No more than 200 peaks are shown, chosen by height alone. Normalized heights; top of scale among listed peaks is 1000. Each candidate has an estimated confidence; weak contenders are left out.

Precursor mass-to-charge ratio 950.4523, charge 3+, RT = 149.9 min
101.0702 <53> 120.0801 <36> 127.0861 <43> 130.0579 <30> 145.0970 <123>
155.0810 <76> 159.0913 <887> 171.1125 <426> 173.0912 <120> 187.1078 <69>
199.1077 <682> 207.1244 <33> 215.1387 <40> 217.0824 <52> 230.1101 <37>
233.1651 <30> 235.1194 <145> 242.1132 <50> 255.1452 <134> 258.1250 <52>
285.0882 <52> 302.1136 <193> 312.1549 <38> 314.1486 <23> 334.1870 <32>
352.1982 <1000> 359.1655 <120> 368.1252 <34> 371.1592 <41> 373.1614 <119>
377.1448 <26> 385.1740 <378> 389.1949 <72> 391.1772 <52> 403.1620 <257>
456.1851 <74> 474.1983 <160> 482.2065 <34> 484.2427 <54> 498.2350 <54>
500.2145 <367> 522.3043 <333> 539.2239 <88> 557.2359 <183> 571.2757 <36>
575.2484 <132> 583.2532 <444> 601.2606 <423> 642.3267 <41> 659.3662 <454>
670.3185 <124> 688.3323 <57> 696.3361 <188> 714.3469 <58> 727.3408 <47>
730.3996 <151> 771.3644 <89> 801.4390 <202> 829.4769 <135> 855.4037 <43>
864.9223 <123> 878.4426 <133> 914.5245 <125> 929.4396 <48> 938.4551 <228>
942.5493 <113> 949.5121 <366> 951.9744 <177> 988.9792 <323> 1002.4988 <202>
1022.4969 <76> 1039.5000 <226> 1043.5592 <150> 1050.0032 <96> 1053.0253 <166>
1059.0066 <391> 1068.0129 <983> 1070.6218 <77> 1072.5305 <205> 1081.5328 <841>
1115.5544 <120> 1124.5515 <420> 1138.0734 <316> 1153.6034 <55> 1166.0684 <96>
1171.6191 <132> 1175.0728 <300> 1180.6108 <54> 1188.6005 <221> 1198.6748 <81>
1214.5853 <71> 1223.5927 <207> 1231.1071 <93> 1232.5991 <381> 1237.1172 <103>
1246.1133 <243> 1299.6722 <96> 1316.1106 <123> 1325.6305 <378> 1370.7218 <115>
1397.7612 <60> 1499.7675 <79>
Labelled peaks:
y2 255.1452
y3 352.1982
y5 522.3043
y6 659.3662
y7 730.3996
y8 801.4390
y9 914.5245
y18 2+ 1002.4988
y19 2+ 1053.0253
y20 2+ 1081.5328
y21 2+ 1138.0734
y22 2+ 1188.6005
y23 2+ 1246.1133
b2 173.0912
b3 359.1655
b4 474.1983
b5 575.2484
b6 688.3323
y3-H2O 334.1870
y11-NH3 1153.6034
y17-NH3 2+ 929.4396
y20-H2O 2+ 1072.5305
y23-H2O 2+ 1237.1172
b2-H2O 155.0810
b4-H2O 456.1851
b5-H2O 557.2359
b6-H2O 670.3185
b7-H2O 727.3408
a2 145.0970
internal-FND 377.1448
internal-WDT 403.1620
immonium Q 101.0702
immonium F 120.0801
immonium W 159.0913
Sequence: TAWDTLGTT(+27.99)FNDEAQQQLAAHGLPHV
Confidence in the match: 0.25
Other contenders: TAWDTLGT(+27.99)TFNDEAQQQLAAHGLPHV 0.05

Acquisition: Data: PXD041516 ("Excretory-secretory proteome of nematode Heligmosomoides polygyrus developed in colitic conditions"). Organism: Heligmosomoides polygyrus bakeri. Sample conditions: material: excretory-secretory products; time: L4 stage (6 days post infection). Proteolysis was carried out with trypsin. Instrument of acquisition: LTQ Orbitrap Elite.